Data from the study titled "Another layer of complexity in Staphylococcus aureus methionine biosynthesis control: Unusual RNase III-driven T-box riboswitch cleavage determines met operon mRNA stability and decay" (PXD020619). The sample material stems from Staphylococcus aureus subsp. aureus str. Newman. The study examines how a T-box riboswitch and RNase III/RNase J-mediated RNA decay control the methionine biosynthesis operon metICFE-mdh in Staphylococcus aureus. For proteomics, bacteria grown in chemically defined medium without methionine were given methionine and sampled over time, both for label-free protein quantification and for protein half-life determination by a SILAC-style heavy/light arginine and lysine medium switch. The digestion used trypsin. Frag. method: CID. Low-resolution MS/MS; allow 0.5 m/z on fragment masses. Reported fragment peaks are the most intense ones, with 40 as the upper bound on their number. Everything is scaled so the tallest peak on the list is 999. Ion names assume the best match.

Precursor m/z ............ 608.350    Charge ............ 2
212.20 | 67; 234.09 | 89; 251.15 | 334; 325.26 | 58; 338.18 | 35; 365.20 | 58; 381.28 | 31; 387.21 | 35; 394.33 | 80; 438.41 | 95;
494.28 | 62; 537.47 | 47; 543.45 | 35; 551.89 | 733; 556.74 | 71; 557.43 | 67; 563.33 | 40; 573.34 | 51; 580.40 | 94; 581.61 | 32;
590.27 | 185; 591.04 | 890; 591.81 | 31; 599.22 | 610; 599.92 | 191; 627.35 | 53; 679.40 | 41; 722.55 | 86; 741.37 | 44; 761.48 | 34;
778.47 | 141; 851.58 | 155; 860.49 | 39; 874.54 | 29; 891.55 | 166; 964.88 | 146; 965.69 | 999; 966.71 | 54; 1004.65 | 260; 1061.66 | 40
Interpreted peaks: y2 +GK[+8.0142] at 212.20 | y3 +I at 325.26 | y4 +L at 438.41 | y5 +V at 537.47 | y7 +NA at 722.55 | y8 +E at 851.58 | y9 +N at 965.69 | y10++ +H at 551.89 | b2 +LH at 251.15 | b3 +N at 365.20 | b4 +E at 494.28 | b6 +NA at 679.40 | b7 +V at 778.47 | b8 +L at 891.55 | b9 +I at 1004.65 | b10 +G at 1061.66 | b5-H2O at 590.27 | b7-NH3 at 761.48 | b8-NH3 at 874.54 | a5 at 580.40 | prec-H2O++ at 599.22 | y9 isotope at 966.71
Sequences that fit:
  LHNENAVLIGK[+8.0142] (0.99)
PTMs: a heavy SILAC label on K11; Calculated monoisotopic mass: 1214.6863 Da; Bond coverage: 9 of 10; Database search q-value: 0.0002; Species: Staphylococcus aureus